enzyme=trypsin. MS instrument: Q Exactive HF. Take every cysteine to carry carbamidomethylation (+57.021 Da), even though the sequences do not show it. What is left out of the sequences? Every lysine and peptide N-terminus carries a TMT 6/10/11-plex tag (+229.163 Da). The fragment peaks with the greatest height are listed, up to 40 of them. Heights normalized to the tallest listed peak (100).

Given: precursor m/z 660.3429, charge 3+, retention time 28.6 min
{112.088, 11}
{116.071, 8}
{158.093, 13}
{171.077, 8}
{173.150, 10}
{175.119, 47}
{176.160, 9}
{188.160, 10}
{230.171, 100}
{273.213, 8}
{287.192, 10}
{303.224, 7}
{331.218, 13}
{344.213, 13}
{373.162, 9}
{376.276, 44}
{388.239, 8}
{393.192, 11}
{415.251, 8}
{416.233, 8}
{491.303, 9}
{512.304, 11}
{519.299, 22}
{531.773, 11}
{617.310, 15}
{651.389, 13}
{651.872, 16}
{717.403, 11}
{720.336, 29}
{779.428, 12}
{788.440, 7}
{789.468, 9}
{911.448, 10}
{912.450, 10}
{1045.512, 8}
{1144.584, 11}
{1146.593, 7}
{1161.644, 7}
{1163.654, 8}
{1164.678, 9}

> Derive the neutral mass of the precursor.
Using (m/z − 1.00728) × 3, the mass is 1978.007 Da.

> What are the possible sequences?
TTSPTAESVRPTESMR (0.99)

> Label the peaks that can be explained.
immonium R-NH3 (112.09), y1-NH3 (158.09), y1 (175.12), cleaved tag (230.17), a1 (303.22), b1 (331.22), y3 (393.19), a3 (491.30), b3 (519.30), y9^2+ (531.77), b5 (717.40), y6 (720.34), b6 (788.44), y9-NH3 (1045.51)

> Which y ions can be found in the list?
y1, y3, y6 and y9.